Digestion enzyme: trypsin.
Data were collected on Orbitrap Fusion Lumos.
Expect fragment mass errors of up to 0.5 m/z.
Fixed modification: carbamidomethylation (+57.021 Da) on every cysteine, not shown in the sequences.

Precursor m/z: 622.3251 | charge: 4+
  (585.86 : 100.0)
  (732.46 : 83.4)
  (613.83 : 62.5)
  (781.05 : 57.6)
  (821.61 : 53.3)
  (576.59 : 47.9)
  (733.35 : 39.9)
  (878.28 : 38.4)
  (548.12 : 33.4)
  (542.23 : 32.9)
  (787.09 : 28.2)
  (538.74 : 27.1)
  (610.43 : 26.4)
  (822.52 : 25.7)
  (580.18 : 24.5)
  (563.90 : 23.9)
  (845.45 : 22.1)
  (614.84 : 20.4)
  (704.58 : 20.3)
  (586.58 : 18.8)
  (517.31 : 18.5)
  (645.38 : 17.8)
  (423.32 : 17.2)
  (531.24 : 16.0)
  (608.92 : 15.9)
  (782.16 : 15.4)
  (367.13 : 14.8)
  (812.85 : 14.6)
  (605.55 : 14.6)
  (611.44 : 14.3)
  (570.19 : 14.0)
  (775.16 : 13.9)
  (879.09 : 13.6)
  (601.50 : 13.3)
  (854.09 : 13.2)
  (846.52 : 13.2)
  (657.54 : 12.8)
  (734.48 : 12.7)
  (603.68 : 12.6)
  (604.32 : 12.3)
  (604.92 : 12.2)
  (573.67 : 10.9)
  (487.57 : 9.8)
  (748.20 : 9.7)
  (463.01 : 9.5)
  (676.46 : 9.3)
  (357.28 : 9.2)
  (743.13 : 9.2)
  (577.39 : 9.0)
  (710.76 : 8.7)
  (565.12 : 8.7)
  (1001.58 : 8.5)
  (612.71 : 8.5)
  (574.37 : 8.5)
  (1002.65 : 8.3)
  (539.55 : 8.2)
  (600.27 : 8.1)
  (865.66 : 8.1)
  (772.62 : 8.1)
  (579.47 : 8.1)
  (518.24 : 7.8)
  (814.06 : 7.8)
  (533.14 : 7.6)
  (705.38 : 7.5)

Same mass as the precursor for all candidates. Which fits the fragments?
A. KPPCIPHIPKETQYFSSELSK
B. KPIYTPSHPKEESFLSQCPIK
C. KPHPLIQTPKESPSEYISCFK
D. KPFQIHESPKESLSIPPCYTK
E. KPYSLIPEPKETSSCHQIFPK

Answer: B
For the b and y ions, the match counts are 7 for A, 23 for B, 8 for C, 10 for D and 6 for E.

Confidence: 99%
Annotation: 357.28 -> y3, 463.01 -> b8++, 517.31 -> y4, 518.24 -> y4 13C, 548.12 -> b14+++, 585.86 -> b15+++, 645.38 -> y5, 704.58 -> b12++, 732.46 -> y6, 748.20 -> b13++, 821.61 -> b14++, 845.45 -> y7, 846.52 -> y7 13C, 878.28 -> b15++